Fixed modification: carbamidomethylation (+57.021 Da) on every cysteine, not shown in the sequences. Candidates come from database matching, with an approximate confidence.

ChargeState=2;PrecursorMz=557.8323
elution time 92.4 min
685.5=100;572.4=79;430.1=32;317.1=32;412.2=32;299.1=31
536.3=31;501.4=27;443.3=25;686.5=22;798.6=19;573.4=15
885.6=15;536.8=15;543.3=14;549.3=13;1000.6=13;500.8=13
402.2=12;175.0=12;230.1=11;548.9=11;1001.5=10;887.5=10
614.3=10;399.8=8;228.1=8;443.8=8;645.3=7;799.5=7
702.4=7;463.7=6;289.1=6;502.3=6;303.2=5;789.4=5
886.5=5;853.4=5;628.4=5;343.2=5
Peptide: [+43.0058]-ADSLLAVVKR
Certainty: 0.90
Share of listed intensity explained: 83%
Backbone bonds with an ion: 8 of 9
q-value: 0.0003
Stretches of unproven order: none
Fragment assignments: 175.0 = y1; 303.2 = y2; 501.4 = y4; 572.4 = y5; 685.5 = y6; 343.2 = y6++; 798.6 = y7; 399.8 = y7++; 885.6 = y8; 443.3 = y8++; 1000.6 = y9; 500.8 = y9++; 230.1 = b2; 317.1 = b3; 430.1 = b4; 543.3 = b5; 614.3 = b6; 299.1 = b3-H2O; 412.2 = b4-H2O; 289.1 = a3; 402.2 = y3 or a4; 548.9 = parent-H2O++; 502.3 = y4 iso1; 573.4 = y5 iso1; 686.5 = y6 iso1; 799.5 = y7 iso1; 886.5 = y8 iso1; 1001.5 = y9 iso1

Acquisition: Species: Homo sapiens. Peptides were produced with trypsin as the protease. Acquired on Orbitrap Fusion Lumos with HCD. Fragment m/z values are accurate only to about 0.5.